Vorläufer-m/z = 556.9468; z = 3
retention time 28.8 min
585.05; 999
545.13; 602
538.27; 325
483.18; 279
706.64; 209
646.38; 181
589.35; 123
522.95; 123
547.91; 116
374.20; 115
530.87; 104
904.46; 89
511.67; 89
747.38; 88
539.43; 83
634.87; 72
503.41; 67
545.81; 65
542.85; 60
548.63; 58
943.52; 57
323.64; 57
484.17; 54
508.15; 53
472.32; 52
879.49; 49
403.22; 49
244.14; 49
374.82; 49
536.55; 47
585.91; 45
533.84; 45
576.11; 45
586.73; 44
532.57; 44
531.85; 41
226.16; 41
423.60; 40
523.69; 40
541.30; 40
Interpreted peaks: 403.22: y3, 589.35: y5, 646.38: y6, 747.38: y7, 374.20: y7^2, 943.52: y9, 472.32: y9^2, 536.55: y10^2, 585.05: y11^2, 706.64: y13^2, 483.18: b4-H2O, 904.46: b8-H2O
Proposed peptide: EQNEPKPVTGGEEVR (99%)
Modified residues: none | Mass error: +4.2 ppm | Intensity explained: 48% | Bonds covered: 8 of 14 | Organism: Saccharomyces cerevisiae | Order not shown by the fragments: E1-Q2, N3-E4, P7-V8, G11-E12, E13-R15

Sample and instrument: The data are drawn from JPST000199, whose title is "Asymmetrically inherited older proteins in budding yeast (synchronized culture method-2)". The sample under study is from Saccharomyces cerevisiae. Conditions of this sample: run type: fraction series; material: mother cells; time: one synchronized cell cycle from virgin G1 cells; fraction: 3. Proteins were digested with trypsin. The instrument was LTQ Orbitrap. Low-resolution MS/MS; allow 0.5 m/z on fragment masses.